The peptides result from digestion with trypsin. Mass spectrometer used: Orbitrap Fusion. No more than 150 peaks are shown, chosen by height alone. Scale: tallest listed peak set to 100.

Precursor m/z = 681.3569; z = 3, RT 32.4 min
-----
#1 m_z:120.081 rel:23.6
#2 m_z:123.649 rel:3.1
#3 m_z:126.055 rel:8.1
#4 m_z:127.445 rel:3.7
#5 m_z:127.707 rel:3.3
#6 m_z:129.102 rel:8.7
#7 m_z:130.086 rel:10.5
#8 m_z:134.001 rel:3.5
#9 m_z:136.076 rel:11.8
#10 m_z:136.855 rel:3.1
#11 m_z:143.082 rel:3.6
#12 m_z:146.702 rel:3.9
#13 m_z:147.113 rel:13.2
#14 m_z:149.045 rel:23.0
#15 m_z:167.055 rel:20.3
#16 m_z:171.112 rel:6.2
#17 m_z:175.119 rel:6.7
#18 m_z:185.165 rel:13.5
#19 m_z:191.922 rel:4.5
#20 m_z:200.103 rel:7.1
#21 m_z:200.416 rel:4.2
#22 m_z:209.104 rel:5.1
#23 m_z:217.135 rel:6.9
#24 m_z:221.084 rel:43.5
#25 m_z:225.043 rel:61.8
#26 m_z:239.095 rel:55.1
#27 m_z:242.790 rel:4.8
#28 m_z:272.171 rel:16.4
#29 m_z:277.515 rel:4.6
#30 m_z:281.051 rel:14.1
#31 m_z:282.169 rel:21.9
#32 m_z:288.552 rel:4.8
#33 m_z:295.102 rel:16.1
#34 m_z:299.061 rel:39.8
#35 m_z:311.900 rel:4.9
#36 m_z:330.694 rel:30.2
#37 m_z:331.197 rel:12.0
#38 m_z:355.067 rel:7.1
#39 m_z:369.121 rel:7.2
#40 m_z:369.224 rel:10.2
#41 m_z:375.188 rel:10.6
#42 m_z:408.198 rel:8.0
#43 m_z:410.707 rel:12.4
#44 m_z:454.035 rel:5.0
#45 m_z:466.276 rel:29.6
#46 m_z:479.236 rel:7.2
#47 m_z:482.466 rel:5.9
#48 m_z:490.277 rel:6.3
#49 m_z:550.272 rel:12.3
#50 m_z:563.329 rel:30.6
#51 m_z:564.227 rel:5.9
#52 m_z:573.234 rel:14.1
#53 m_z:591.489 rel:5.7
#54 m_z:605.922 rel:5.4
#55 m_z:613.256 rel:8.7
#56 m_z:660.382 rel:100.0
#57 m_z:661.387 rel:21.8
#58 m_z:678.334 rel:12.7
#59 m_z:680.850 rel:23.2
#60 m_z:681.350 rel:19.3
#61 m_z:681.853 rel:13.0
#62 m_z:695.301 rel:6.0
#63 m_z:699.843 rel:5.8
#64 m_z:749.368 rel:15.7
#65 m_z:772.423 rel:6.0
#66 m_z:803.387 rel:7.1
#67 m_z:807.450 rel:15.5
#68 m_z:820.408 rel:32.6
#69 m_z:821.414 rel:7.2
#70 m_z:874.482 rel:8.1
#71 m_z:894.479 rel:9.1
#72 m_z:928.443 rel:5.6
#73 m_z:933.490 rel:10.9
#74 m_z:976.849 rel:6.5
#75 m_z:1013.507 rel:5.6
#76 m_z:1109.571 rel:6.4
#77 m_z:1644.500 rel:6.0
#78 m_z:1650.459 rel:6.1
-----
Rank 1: AQHAAAQAALGGTSFPPPPPR
Probability correct: 0.99
Modifications: none; Elemental formula: C91H140N28O26; Mass error: -0.2 ppm; Intensity explained: 45%; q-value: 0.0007
Assigned peaks: [(175.119, "y1"), (272.171, "y2"), (369.224, "y3"), (466.276, "y4"), (563.329, "y5"), (282.169, "y5++"), (660.382, "y6"), (330.694, "y6++"), (807.450, "y7"), (894.479, "y8"), (1109.571, "y11"), (200.103, "b2"), (408.198, "b4"), (479.236, "b5"), (550.272, "b6"), (678.334, "b7"), (749.368, "b8"), (375.188, "b8++"), (820.408, "b9"), (410.707, "b9++"), (933.490, "b10"), (143.082, "internal AA"), (171.112, "internal LG"), (209.104, "internal HA"), (120.081, "imm. F"), (331.197, "y6++ isotope"), (661.387, "y6 isotope"), (821.414, "b9 isotope")]